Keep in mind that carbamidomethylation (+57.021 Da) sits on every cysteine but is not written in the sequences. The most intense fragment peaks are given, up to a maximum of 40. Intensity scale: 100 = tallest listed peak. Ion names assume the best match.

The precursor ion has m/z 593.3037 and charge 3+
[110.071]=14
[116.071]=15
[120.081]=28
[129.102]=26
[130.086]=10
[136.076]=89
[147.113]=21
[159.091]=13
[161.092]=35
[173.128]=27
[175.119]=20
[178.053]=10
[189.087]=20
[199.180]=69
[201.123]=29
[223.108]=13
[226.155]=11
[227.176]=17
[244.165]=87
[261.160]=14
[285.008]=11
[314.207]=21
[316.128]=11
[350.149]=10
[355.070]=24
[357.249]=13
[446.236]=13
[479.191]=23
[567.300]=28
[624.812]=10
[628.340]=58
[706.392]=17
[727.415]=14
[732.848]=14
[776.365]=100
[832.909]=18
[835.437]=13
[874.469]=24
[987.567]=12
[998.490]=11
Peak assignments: 175.119 = y1, 199.180 = a2, 227.176 = b2, 314.207 = b3, 446.236 = y7++, 567.300 = y9++, 624.812 = y10++, 732.848 = y12++, 776.365 = y13++, 832.909 = y14++
Peptide: LLSSEDIEGMRLVCR
Estimated probability: 99%
Competing matches: nothing close
Mods: only the fixed ones | Formula: C73H128N22O25S2 | Error: +1.7 ppm | Bond coverage: 7 of 14 | Protein: Methionine aminopeptidase 1 (METAP1, P53582) | Protein positions: 130-144 | Species: Homo sapiens | Residues whose order the peaks leave open: S4-E5, I7-E8, G9-C14

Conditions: Organism(s): Homo sapiens. Recorded for this sample: material: colon tissue; method: LC-MS/MS, Q Exactive HF. Proteins were proteolysed with trypsin. Fragmentation used: HCD.